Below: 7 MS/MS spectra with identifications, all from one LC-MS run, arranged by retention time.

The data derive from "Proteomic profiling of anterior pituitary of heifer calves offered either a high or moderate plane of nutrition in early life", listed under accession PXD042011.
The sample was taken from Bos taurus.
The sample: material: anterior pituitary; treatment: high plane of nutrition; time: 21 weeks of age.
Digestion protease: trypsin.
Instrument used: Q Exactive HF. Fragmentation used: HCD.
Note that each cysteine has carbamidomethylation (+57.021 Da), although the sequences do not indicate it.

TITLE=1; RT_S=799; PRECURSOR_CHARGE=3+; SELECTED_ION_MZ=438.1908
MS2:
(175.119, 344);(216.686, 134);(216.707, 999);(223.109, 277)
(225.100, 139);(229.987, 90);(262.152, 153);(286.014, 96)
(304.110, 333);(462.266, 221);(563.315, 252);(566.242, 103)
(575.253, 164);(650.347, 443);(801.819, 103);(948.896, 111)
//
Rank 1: YSCDHSTSLSR
Certainty: 0.99
Modified residues: only the fixed ones
Error: -0.6 ppm
Organism: Bos taurus
Neutral mass: 1311.551 Da
What each peak is:
ion	m/z
y6	650.347
y1	175.119
a2	223.109
y5	563.315
y4	462.266
y10(2+)	575.253
y2	262.152
internal HS	225.100
y10-H2O(2+)	566.242

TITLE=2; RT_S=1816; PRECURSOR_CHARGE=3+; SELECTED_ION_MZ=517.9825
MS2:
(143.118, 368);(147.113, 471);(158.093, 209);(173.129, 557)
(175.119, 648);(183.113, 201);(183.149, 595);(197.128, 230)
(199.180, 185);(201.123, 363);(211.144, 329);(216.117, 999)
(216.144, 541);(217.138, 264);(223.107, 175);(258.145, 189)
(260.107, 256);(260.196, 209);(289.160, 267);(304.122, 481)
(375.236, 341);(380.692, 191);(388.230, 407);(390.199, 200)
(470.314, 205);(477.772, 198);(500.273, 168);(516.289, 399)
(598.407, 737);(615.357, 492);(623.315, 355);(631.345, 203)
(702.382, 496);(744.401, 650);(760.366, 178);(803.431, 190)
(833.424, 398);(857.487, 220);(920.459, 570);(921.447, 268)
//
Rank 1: RILSKPIEVQVGGR
Certainty: 0.99
Modified residues: none
Error: +0.0 ppm
Organism: Bos taurus
Neutral mass: 1550.926 Da
What each peak is:
ion	m/z
b5	598.407
y7	744.401
y1	175.119
y6	615.357
y4	388.230
y5	516.289
y3	289.160
y8	857.487
y1-NH3	158.093
b4	470.314
y9(2+)	477.772
Probable second peptide in the scan: ISMAQLNEK, 2+, precursor 517.27. Ions: y1 147.113, b2 201.123, y3 390.199, y5 631.345, y6 702.382, y7 833.424

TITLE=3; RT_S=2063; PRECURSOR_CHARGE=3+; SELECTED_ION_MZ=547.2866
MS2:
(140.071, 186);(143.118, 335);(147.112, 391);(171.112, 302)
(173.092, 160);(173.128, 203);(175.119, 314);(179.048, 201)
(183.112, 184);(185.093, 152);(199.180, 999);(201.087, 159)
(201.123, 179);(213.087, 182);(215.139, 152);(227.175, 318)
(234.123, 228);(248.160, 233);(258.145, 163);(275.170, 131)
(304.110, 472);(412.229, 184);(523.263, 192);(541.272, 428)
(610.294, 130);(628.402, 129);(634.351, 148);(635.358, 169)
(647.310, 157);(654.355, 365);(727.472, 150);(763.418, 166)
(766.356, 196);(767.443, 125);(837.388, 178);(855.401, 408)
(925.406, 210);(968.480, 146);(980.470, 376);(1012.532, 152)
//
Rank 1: ETFLHSSALIEHQK
Certainty: 0.99
Modified residues: none
Error: +0.9 ppm
Organism: Bos taurus
Neutral mass: 1638.838 Da
What each peak is:
ion	m/z
y4	541.272
b8-H2O	855.401
y1	147.112
y5	654.355
y4-H2O	523.263
y3	412.229
b2-H2O	213.087
y2-NH3	258.145
y9	1012.532
b9-H2O	968.480
y2	275.170
b5-H2O	610.294
y6	767.443

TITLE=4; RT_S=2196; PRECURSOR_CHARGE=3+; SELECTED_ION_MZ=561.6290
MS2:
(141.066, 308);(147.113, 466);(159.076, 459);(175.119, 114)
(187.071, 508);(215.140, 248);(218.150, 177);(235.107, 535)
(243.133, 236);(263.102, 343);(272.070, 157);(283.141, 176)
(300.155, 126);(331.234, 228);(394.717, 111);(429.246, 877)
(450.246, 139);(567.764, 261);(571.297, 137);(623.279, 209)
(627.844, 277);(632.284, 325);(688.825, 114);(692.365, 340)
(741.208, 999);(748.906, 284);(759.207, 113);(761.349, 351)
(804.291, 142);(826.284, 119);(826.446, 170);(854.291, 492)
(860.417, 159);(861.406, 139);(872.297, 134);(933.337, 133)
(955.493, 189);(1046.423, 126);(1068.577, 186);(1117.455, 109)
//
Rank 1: GELEIQRDALEPGQK
Certainty: 0.99
Modified residues: none
Error: +1.0 ppm
Organism: Bos taurus
Neutral mass: 1681.865 Da
What each peak is:
ion	m/z
y4	429.246
b2	187.071
y1	147.113
a2	159.076
y12(2+)	692.365
y13(2+)	748.906
y11(2+)	627.844
internal PGQ	283.141
b7	826.446
y10(2+)	571.297
b3	300.155

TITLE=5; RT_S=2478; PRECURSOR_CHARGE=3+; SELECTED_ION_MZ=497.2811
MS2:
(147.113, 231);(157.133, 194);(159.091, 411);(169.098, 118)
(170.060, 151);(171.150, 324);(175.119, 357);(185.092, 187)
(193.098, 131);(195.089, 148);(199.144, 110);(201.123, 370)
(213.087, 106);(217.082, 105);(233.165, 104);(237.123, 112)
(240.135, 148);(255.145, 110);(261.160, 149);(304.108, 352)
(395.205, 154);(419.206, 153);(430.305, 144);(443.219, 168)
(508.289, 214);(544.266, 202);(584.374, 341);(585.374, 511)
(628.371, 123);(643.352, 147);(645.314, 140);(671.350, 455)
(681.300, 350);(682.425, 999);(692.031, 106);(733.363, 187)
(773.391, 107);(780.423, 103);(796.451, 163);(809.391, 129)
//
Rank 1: HGSIIYHPSILPR
Certainty: 0.85
Not ruled out: HGSIIYHPSLLPR [0.15]
Modified residues: none
Error: +0.9 ppm
Neutral mass: 1488.821 Da
What each peak is (best match):
ion	m/z
y6	682.425
y5	585.374
b6	671.350
y1	175.119
b5	508.289
b4	395.205
b2	195.089
y2-NH3	255.145
Probable second peptide in the scan: RFDFDYTTMHR, 3+, precursor 496.89. Ions: b3 419.206, y3 443.219, y4 544.266, y5 645.314, b5 681.300

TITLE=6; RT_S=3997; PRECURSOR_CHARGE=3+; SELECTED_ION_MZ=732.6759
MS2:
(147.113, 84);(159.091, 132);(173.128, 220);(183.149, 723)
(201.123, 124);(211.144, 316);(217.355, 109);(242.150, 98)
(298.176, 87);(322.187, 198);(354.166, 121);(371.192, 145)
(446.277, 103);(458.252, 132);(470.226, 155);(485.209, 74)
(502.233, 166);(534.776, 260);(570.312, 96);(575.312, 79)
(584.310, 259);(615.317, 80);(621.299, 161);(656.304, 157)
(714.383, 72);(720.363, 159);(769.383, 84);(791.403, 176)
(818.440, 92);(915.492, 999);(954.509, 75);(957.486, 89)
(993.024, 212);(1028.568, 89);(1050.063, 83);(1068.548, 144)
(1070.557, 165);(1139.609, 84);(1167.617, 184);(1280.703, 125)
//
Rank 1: TVFVGHTGDCMSLAVSPDFR
Certainty: 0.90
Modified residues: only the fixed ones
Error: -3.7 ppm
Organism: Bos taurus
Neutral mass: 2195.006 Da
What each peak is:
ion	m/z
a2	173.128
y2	322.187
y7	791.403
y5	621.299
y6	720.363
b2	201.123

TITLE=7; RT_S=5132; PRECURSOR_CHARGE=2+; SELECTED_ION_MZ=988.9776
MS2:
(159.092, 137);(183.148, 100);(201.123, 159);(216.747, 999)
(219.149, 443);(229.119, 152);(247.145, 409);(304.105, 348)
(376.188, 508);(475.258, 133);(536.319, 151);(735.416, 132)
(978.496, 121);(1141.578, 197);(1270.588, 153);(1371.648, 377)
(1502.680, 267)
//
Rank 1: FVEVMTEYNEAQTLFR
Certainty: 0.99
Modified residues: none
Error: +2.9 ppm
Organism: Bos taurus
Neutral mass: 1975.941 Da
What each peak is:
ion	m/z
b3	376.188
a2	219.149
b2	247.145
y11	1371.648
y12	1502.680
y9	1141.578
internal VE-CO	201.123
y10	1270.588
internal VE	229.119
y4	536.319
b4	475.258
y6	735.416
y8	978.496